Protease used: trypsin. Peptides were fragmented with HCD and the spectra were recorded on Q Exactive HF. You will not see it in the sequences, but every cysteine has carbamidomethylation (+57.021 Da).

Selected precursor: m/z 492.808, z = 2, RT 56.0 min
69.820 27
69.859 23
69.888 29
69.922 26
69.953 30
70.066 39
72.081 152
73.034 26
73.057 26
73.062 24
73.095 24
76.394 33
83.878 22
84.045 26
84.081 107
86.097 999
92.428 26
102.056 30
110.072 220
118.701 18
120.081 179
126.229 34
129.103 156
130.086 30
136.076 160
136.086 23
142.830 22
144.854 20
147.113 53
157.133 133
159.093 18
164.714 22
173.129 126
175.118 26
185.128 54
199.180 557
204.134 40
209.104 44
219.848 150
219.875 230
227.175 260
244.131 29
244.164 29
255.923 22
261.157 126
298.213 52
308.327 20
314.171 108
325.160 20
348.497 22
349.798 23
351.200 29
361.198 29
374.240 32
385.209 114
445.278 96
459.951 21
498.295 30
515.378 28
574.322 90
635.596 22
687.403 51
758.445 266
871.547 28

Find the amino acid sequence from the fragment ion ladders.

Charge 2+ and m/z 492.808 put the neutral mass of the precursor at 983.601 Da.

y-ion ladder, read starting at the C-terminus, from H2O plus a proton (19.018):
y1 147.113: +128.095 = K
y2 261.157: +114.044 = N
y3 374.240: +113.083 = L/I
y4 445.278: +71.038 = A
y5 574.322: +129.044 = E
y6 687.403: +113.081 = L/I
y7 758.445: +71.042 = A
Gap between the last y ion and the whole peptide (MH+): 226.16 = possibly L/I + L/I

b ladder as read from the N-terminus, with a proton (1.007) as the base:
b2 227.175: +226.168 = possibly L/I + L/I
b3 298.213: +71.038 = A

So far the sequence reads <gap 226.168>ALEALNK, with masses in place of the unread parts. Mass does not tell L from I, so L stands for either.

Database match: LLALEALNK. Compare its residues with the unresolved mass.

226.168 Da is LL, whose residues add up to 226.168.
Its calculated mass is 983.602 Da, and the precursor gives 983.601.

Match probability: 99%
Fragment matches: y1 +K = 147.11, y2 +N = 261.16, y3 +L = 374.24, y4 +A = 445.28, y5 +E = 574.32, y6 +L = 687.40, y7 +A = 758.45, b2 +LL = 227.18, b3 +A = 298.21, y1-H2O = 129.10, y1-NH3 = 130.09, y2-NH3 = 244.13, a2 = 199.18, internal LA-CO = 157.13, internal LA = 185.13, internal ALE = 314.17, internal ALEA = 385.21, Imm-E-H2O = 84.05, Imm-K-NH3 = 84.08, Imm-L/I = 86.10, Imm-E = 102.06